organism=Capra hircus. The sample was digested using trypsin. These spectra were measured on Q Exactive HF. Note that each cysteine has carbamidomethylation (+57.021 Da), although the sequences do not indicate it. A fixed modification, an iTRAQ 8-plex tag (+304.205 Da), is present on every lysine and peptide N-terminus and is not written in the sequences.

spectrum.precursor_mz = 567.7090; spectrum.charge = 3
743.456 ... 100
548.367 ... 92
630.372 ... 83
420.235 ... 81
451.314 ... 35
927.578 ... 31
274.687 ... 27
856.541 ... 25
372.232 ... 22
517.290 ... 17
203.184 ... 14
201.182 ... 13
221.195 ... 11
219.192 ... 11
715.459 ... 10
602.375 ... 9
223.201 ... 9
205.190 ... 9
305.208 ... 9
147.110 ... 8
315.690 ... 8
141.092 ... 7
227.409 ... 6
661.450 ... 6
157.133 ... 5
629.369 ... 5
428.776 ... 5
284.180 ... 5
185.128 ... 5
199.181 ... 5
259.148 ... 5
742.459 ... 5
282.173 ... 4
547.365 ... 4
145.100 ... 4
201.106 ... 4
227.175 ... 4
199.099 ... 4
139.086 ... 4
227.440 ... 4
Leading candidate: DPLLLAIIPK (high)
Modifications: only the fixed ones; Mass error: -0.6 ppm; Bond coverage: 9 of 9; Precursor neutral mass: 1700.105 Da; Order not fixed by the main ion series: none
Fragment matches:
451.314  y1
548.367  y2
274.687  y2^2+
661.450  y3
420.235  b1
517.290  b2
630.372  b3
743.456  b4
856.541  b5
927.578  b6
602.375  a3
715.459  a4
157.133  internal LA-CO
185.128  internal LA
199.181  internal LL-CO
227.175  internal LL
305.208  cleaved tag